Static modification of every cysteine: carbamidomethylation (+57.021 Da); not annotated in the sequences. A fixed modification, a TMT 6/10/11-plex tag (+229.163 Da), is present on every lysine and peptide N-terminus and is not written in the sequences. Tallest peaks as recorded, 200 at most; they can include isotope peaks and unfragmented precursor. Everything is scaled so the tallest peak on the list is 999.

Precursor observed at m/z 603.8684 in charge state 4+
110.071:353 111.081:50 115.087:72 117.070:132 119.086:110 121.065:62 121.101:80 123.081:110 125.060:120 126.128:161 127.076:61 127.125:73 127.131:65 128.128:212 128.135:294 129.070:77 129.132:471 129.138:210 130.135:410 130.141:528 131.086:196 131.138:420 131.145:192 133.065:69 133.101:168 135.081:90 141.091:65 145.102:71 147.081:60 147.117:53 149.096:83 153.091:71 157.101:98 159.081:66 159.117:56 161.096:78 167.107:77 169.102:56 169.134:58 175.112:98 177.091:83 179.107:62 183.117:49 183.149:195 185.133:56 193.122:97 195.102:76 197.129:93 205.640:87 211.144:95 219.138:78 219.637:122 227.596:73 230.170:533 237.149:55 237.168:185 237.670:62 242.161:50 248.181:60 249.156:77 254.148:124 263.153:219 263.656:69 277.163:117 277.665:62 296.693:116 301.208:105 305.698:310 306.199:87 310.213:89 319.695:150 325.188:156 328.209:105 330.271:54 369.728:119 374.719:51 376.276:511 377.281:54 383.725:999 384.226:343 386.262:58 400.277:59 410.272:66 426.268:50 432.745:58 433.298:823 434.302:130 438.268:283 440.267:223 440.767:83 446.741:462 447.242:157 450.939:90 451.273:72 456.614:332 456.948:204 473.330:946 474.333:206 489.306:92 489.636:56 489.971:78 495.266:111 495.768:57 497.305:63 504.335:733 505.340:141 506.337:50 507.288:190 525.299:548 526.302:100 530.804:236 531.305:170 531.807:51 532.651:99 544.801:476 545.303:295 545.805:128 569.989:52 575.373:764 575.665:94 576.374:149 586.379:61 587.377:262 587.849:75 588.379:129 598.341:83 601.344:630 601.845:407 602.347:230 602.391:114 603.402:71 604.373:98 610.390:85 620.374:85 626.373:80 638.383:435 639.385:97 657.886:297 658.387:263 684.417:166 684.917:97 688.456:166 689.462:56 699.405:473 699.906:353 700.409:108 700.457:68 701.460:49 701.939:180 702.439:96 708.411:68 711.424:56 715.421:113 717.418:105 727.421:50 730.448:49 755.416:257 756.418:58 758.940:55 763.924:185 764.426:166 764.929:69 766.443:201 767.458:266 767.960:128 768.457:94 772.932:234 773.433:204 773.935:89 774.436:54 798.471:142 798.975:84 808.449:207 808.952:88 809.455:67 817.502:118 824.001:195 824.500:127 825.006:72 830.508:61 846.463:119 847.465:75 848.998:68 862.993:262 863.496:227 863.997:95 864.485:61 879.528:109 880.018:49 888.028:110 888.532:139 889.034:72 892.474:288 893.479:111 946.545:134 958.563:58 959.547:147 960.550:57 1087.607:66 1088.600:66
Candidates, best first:
1. AHSIQIMKVEEIAAGK, probability 0.99
Modifications: only the fixed ones
Chemical formula: C99[13C]12H189N24[15N]3O29S
Monoisotopic mass: 2411.4179 Da
Mass error: +11.0 ppm
Intensity explained: 51%
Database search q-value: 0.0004
Protein: Large ribosomal subunit protein eL20 (Rpl18a, P62717)
Protein positions: 121-136
Precursor neutral mass: 2411.444 Da
Residues the ladder does not order: none
Fragment matches: 376.28 -> y(1) +K, 433.30 -> y(2) +G, 504.34 -> y(3) +A, 575.37 -> y(4) +A, 688.46 -> y(5) +I, 817.50 -> y(6) +E, 946.55 -> y(7) +E, 701.94 -> y(9)^2 +KV, 767.46 -> y(10)^2 +M, 824.00 -> y(11)^2 +I, 888.03 -> y(12)^2 +Q, 301.21 -> b(1) +A, 438.27 -> b(2) +H, 219.64 -> b(2)^2, 525.30 -> b(3) +S, 263.15 -> b(3)^2, 638.38 -> b(4) +I, 319.70 -> b(4)^2, 766.44 -> b(5) +Q, 383.73 -> b(5)^2, 879.53 -> b(6) +I, 440.27 -> b(6)^2, 684.42 -> b(8)^2 +MK, 456.61 -> b(8)^3, 798.47 -> b(10)^2 +VE, 532.65 -> b(10)^3, 862.99 -> b(11)^2 +E, 575.67 -> b(11)^3, 758.94 -> y(10)-NH3^2, 507.29 -> b(3)-H2O, 254.15 -> b(3)-H2O^2, 620.37 -> b(4)-H2O, 374.72 -> b(5)-H2O^2, 410.27 -> a(2), 497.31 -> a(3), 610.39 -> a(4), 489.31 -> int MK, 586.38 -> int KVE, 588.38 -> int MKV, 602.39 -> int IMK, 701.46 -> int IMKV, 715.42 -> int KVEE, 717.42 -> int MKVE, 730.45 -> int QIMK, 110.07 -> immonium H, 230.17 -> cleaved tag, 126.13 -> tag reporter, 127.13 -> tag reporter, 127.13 -> tag reporter, 128.13 -> tag reporter, 128.14 -> tag reporter, 129.13 -> tag reporter, 129.14 -> tag reporter, 130.14 -> tag reporter, 130.14 -> tag reporter, 131.14 -> tag reporter, 131.15 -> tag reporter, 263.66 -> b(3)^2 iso1, 377.28 -> y(1) iso1, 384.23 -> b(5)^2 iso1, 434.30 -> y(2) iso1, 440.77 -> b(6)^2 iso1, 456.95 -> b(8)^3 iso1, 505.34 -> y(3) iso1, 526.30 -> b(3) iso1, 576.37 -> y(4) iso1, 639.39 -> b(4) iso1, 684.92 -> b(8)^2 iso1, 689.46 -> y(5) iso1, 702.44 -> y(9)^2 iso1, 767.96 -> y(10)^2 iso1, 768.46 -> y(10)^2 iso2, 798.98 -> b(10)^2 iso1, 824.50 -> y(11)^2 iso1, 825.01 -> y(11)^2 iso2, 863.50 -> b(11)^2 iso1, 864.00 -> b(11)^2 iso2, 888.53 -> y(12)^2 iso1, 889.03 -> y(12)^2 iso2

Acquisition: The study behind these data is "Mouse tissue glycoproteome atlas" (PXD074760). This one is from Mus musculus. Recorded for this sample: strain: C57BL/6N; material: small intestine; extract: glycopeptide enriched (ZIC-HILIC); sex: 5 male and 5 female mice plus pooled reference in one TMT set. Protease used: trypsin. Run on Orbitrap Exploris 240, fragmented with HCD.